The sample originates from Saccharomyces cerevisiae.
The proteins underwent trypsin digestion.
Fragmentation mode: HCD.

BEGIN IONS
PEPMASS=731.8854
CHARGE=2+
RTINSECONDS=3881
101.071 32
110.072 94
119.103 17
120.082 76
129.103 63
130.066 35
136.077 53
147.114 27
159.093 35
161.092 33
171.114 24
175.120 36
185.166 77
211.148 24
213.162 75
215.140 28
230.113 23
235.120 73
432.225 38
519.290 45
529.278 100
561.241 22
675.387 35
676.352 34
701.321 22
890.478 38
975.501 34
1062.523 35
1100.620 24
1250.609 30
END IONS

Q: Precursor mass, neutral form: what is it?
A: Using (m/z − 1.00728) × 2, the mass is 1461.756 Da.

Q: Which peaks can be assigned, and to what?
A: y3 432.225; y4 529.278; y5 676.352; y8 975.501; y9 1062.523; y11 1250.609; b2 213.162; a2 185.166; int. LT 215.140; int. PH 235.120; imm(H) 110.072; imm(F) 120.082; imm(Y) 136.077

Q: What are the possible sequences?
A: VLTSSGEIFPHLY
Match probability: 0.99